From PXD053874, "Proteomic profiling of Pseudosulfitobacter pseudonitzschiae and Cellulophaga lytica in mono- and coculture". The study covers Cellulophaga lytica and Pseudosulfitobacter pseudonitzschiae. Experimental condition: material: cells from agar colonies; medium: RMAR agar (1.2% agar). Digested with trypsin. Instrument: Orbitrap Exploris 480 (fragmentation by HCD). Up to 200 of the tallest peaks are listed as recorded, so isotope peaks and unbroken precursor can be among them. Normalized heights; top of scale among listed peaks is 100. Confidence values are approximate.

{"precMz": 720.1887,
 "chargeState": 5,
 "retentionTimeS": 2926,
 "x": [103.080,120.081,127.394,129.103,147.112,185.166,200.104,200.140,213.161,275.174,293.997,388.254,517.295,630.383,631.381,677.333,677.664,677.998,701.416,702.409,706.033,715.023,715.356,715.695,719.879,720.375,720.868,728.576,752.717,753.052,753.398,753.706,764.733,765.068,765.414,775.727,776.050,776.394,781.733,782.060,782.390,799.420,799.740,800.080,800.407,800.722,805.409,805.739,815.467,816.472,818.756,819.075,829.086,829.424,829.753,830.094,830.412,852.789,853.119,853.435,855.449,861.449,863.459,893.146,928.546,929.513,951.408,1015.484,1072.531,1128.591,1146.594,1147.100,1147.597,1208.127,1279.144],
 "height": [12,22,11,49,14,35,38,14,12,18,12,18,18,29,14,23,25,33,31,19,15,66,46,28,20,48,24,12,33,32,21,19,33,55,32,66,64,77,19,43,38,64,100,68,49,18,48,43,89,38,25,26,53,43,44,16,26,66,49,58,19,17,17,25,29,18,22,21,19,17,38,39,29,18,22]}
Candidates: {"LKEELDIPVMHDDQHGTAIISAAALLNALEIAGK": "90%"}
Precursor error: +4.2 ppm
Share of listed intensity explained: 45%
Bond coverage: 15 of 33
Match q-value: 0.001
Protein match: Malic protein NAD-binding protein (Celly_1875, F0RCK1)
Position in protein: 151-184
Protein's organism: Cellulophaga lytica
Observed mass: 3595.907 Da
Residues whose order the peaks leave open: L1-H11, D12-A18, A24-L25, A32-G33
Fragment annotation: y1-H2O = 129.103, y1 = 147.112, y3 = 275.174, y4 = 388.254, y5 = 517.295, y6 = 630.383, y6 iso1 = 631.381, b18^3+ = 677.333, b18^3+ iso1 = 677.664, b18^3+ iso2 = 677.998, y7 = 701.416, b19^3+ = 715.023, b19^3+ iso1 = 715.356, b19^3+ iso2 = 715.695, b20^3+ = 752.717, b20^3+ iso1 = 753.052, y23^3+ = 764.733, y23^3+ iso1 = 765.068, b21^3+ = 781.733, b22^3+ = 805.409, b22^3+ iso1 = 805.739, y8 = 815.467, y8 iso1 = 816.472, b23^3+ = 829.086, b23^3+ iso1 = 829.424, b23^3+ iso2 = 829.753, b23^3+ iso3 = 830.094, y9 = 928.546, b18^2+ = 1015.484, b20^2+ = 1128.591, y23^2+ = 1146.594, y23^2+ iso1 = 1147.100, y23^2+ iso2 = 1147.597